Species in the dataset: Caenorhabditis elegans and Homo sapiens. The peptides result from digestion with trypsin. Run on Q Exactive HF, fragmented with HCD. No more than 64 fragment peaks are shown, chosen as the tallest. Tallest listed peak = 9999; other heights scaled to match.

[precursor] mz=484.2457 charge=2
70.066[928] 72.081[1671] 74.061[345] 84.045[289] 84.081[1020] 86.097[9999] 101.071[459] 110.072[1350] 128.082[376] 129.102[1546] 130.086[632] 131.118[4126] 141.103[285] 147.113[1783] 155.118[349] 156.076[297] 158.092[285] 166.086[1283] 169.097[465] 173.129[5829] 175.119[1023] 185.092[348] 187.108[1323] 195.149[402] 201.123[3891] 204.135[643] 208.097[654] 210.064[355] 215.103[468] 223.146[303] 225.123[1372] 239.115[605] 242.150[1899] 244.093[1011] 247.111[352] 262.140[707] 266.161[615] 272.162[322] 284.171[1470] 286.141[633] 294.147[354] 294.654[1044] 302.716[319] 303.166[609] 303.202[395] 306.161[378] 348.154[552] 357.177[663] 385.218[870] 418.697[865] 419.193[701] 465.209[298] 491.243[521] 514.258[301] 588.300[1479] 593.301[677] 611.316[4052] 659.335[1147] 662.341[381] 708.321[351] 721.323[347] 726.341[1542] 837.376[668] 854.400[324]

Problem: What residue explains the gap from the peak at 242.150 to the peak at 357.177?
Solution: A residue mass of 115.027, that of aspartate (D), matches the observed gap of 115.027.

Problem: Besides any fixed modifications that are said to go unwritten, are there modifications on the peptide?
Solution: Nope.

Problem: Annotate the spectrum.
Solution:
m/z 147.11: y1
m/z 284.17: y2
m/z 385.22: y3
m/z 514.26: y4
m/z 611.32: y5
m/z 306.16: y5^2
m/z 726.34: y6
m/z 854.40: y7
m/z 242.15: b2
m/z 357.18: b3
m/z 129.10: y1-18
m/z 130.09: y1-17
m/z 266.16: y2-18
m/z 593.30: y5-18
m/z 837.38: y7-17
m/z 418.70: y7-18^2
m/z 419.19: y7-17^2
m/z 225.12: b2-17
m/z 239.12: TH internal
m/z 244.09: QD internal
m/z 465.21: PETH internal
m/z 70.07: P immonium
m/z 74.06: T immonium
m/z 84.05: E-18 immonium
m/z 84.08: K-17 immonium
m/z 86.10: L/I immonium
m/z 101.07: Q immonium
m/z 110.07: H immonium

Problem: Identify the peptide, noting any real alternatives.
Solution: LQDPETHK (confidence 99%)

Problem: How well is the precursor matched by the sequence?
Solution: The mass error is -0.2 ppm, as the calculated m/z is 484.2458.